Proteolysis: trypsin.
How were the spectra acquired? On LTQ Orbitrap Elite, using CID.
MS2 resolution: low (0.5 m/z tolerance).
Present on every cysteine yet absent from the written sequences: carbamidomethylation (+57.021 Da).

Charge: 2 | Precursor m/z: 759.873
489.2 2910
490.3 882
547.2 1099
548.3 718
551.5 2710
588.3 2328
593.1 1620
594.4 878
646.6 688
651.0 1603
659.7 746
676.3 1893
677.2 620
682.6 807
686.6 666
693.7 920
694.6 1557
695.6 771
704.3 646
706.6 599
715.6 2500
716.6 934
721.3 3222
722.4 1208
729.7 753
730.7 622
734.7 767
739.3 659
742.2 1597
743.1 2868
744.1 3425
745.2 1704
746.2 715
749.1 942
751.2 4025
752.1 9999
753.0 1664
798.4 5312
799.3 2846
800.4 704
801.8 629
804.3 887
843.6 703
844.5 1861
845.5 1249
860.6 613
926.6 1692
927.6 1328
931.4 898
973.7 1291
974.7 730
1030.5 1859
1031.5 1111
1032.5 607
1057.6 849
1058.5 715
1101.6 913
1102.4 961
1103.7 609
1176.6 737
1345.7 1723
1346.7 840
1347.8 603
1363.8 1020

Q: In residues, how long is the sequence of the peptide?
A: A total of 13 residues.

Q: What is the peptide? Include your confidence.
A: {"AFNEMQPIVDRQA": 0.99}

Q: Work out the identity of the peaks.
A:
* 489.2 = y4
* 588.3 = y5
* 798.4 = y7
* 926.6 = y8
* 1057.6 = y9
* 651.0 = y11^2
* 593.1 = b5
* 721.3 = b6
* 931.4 = b8
* 1030.5 = b9
* 704.3 = b6-NH3
* 715.6 = b12^2 or y12-H2O^2
* 751.2 = precursor-H2O^2
* 490.3 = y4 M+1
* 722.4 = b6 M+1
* 799.3 = y7 M+1
* 1031.5 = b9 M+1
* 1058.5 = y9 M+1

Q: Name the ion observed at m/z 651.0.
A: Ion y11^2 is the peak at m/z 651.0: the last 11 residues (NEMQPIVDRQA), charge 2+.

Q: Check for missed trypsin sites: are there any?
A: 1, C-terminal to R11.